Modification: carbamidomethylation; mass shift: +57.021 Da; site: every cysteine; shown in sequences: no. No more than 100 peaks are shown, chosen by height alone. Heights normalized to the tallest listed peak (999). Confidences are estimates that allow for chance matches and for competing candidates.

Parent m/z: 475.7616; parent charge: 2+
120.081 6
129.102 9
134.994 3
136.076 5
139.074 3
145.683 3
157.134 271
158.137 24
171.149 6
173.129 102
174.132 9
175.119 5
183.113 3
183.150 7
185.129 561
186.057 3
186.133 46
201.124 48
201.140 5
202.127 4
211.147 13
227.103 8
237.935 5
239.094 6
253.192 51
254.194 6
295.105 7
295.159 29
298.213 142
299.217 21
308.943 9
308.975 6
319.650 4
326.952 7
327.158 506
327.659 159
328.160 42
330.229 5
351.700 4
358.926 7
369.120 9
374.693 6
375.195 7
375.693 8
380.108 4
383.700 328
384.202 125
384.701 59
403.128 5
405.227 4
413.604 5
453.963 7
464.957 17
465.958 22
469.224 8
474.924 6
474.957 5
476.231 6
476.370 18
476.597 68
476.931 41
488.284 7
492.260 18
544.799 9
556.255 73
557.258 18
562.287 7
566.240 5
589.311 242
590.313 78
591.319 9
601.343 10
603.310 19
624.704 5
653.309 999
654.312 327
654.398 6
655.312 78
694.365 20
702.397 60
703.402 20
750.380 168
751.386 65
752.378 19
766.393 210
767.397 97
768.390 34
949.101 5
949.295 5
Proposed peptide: AILPSFM(+15.99)R
Conf.: 0.90
Error: +3.3 ppm | Source protein: Protein SSX3 (SSX3, Q99909) | Protein positions: 65-72
Ion assignments: y5 (653.309); b2 (185.129); y5++ (327.158); y6++ (383.700); y5 iso1 (654.312); a2 (157.134); y5-CH4SO (589.311); y6 (766.393); y5++ iso1 (327.659); b3 (298.213); y6++ iso1 (384.202); y6 iso1 (767.397); y5-CH4SO iso1 (590.313); y5 iso2 (655.312); y4 (556.255); y6-CH4SO (702.397); y6++ iso2 (384.701); b2 iso1 (186.133); y5++ iso2 (328.160); y5-CH4SO++ (295.159); a2 iso1 (158.137); b3 iso1 (299.217); y6-CH4SO iso1 (703.402); y4-CH4SO (492.260); y4 iso1 (557.258); int. LP (211.147); y5-CH4SO iso2 (591.319); y3 (469.224); int. LP-CO (183.150); immonium F (120.081); y6-H2O++ (374.693); y1 (175.119); y6-CH4SO++ (351.700); y3-CH4SO (405.227)

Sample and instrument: Sample organism: Homo sapiens. Digest: trypsin. The spectra were recorded with HCD fragmentation.